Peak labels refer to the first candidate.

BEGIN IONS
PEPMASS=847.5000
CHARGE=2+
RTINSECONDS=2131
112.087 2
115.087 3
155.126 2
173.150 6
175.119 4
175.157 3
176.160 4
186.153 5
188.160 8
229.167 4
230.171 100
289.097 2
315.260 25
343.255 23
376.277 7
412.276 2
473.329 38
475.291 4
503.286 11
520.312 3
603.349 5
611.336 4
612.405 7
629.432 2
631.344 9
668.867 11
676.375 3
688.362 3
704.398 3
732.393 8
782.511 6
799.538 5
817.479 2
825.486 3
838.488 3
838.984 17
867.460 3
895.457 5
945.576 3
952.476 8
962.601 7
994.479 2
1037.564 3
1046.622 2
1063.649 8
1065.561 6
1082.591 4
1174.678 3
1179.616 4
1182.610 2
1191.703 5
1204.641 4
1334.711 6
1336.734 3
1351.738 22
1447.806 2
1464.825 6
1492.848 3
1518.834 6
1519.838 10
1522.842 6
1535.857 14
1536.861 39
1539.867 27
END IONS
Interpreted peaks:
- imm. R-17, 112.087
- cleaved tag, 230.171
- int C[Carbamidomethyl]Q, 289.097
- a1, 315.260
- b1, 343.255
- y1, 376.277
- y2, 473.329
- a2, 475.291
- b2, 503.286
- a3, 603.349
- b8^2, 611.336
- y3-17, 612.405
- y3, 629.432
- b3, 631.344
- y9^2, 676.375
- a4, 704.398
- b4, 732.393
- y5-17, 782.511
- y5, 799.538
- precursor-18^2, 838.488
- precursor-17^2, 838.984
- a5, 867.460
- b5, 895.457
- y6-17, 945.576
- b6, 952.476
- y6, 962.601
- a7, 1037.564
- y7-17, 1046.622
- y7, 1063.649
- b7, 1065.561
- y8-17, 1174.678
- y8, 1191.703
- b8-17, 1204.641
- y9-17, 1334.711
- y9, 1351.738
Possible identities:
1. [TMT6plex]-IC[Carbamidomethyl]QTYGLRPK[TMT6plex], probability 0.99
Modifications: a TMT 6/10/11-plex tag on the N-terminus, carbamidomethylation on C2 and a TMT 6/10/11-plex tag on K10; Precursor error: +6.1 ppm; Share of listed intensity explained: 66%; Backbone bonds with an ion: 9 of 9; Taxon: Mus musculus; Residues whose order the peaks leave open: none

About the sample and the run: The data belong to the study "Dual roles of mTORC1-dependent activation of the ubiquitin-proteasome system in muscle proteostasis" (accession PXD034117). In terms of species, the sample is from Mus musculus. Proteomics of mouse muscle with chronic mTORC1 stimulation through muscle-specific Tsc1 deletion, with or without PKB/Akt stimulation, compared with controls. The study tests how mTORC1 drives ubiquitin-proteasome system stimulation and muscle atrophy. The sample: material: skeletal muscle. The protease used was trypsin. Spectra from Q Exactive HF.